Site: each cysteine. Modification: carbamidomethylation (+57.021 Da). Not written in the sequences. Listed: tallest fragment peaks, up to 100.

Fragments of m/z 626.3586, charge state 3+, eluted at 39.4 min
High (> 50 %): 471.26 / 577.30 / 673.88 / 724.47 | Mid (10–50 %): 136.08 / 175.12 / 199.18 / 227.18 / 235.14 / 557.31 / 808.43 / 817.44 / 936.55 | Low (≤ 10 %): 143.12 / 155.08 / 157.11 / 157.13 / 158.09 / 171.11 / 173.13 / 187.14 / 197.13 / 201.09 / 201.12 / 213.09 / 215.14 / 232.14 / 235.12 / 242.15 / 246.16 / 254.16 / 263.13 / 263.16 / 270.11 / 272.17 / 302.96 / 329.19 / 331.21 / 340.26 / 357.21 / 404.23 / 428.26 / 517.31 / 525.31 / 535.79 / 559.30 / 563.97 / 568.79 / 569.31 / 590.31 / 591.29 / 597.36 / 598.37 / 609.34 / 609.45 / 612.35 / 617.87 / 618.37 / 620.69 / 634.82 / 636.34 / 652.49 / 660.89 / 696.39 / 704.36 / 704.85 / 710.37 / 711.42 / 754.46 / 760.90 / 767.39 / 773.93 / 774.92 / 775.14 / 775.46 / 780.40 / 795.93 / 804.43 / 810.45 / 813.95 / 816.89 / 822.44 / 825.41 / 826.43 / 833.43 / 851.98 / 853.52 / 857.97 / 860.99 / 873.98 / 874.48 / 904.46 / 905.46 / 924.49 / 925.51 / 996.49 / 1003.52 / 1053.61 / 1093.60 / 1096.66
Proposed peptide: LILLRDPDVERPEVGR [99%]
PTMs: none | Elemental formula: C82H141N25O25 | Theoretical neutral mass: 1876.0530 Da | Error: +0.5 ppm | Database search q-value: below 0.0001 | Taxon: Frankia alni | Order taken from the database: L4-R5, P7-D8, V9-E10, P12-E13
Assignments: 175.12 y1 +R; 232.14 y2 +G; 331.21 y3 +V; 557.31 y5 +PE; 357.21 y6²⁺ +R; 471.26 y8²⁺ +VE; 577.30 y10²⁺ +PD; 634.82 y11²⁺ +D; 227.18 b2 +LI; 340.26 b3 +L; 609.45 b5 +LR; 724.47 b6 +D; 936.55 b8 +PD; 660.89 b11²⁺ +VER; 773.93 b13²⁺ +PE; 851.98 b15²⁺ +VG; 157.11 y1-H2O; 158.09 y1-NH3; 924.49 y8-NH3; 568.79 y10-NH3²⁺; 760.90 y13-NH3²⁺; 817.44 y14-NH3²⁺; 873.98 y15-NH3²⁺; 199.18 a2; 620.69 precursor-NH3³⁺; 213.09 int DP; 874.48 y15-NH3²⁺ iso1
Another precursor seems to contribute: YVGPDPRPLGDVSPGVPR (3+), giving 272.17 y2; 428.26 y4; 525.31 y5; 612.35 y6; 711.42 y7; 1093.60 y11

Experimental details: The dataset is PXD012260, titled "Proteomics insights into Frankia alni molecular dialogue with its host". The sample was prepared from Frankia alni ACN14a. Sample details: strain: ACN14a. Enzymatic digestion was performed using trypsin. For these measurements the instrument was Q Exactive.